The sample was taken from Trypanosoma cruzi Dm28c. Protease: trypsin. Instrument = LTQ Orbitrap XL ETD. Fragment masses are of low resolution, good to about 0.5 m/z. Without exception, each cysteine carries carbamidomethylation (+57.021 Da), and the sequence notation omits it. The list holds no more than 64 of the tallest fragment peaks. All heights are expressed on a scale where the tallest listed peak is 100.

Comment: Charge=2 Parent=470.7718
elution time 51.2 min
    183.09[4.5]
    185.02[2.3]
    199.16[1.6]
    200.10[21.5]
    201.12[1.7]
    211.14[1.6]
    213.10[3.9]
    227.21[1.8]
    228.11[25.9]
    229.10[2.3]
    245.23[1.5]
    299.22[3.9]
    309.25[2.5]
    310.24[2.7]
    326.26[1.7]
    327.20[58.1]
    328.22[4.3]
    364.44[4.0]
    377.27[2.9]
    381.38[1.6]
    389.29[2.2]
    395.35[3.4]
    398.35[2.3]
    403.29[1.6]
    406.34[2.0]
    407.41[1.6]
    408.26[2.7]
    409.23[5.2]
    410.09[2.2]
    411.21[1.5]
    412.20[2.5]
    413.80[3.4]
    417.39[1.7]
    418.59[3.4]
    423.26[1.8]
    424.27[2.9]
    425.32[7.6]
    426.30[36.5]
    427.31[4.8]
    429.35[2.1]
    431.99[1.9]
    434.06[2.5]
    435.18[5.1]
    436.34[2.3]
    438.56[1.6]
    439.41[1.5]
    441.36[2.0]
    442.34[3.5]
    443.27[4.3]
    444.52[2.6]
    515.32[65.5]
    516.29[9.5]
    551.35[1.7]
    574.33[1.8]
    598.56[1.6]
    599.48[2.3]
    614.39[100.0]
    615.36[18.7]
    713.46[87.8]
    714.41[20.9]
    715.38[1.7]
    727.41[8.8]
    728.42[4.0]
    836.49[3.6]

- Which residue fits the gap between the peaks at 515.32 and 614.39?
  Observed 99.07, residue mass 99.07, matched to valine (V).

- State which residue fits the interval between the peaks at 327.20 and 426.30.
  The residue matching the gap of 99.10 is valine (V), residue mass 99.07.

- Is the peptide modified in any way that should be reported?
  No modifications to list.

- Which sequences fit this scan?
  NLVVPGWR [0.99]

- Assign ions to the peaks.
    515.32 y4
  614.39 y5
  713.46 y6
  413.80 y7²⁺
  228.11 b2
  327.20 b3
  426.30 b4
  309.25 b3-H2O
  310.24 b3-NH3
  408.26 b4-H2O
  409.23 b4-NH3
  200.10 a2
  299.22 a3
  398.35 a4
  427.31 b4+i
  516.29 y4+i
  615.36 y5+i
  714.41 y6+i

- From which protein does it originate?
  Tyrosine aminotransferase (P33447), residues 254 to 261; it is shared, with other genes numbering 30.

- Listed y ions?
  y4, y5, y6 and y7.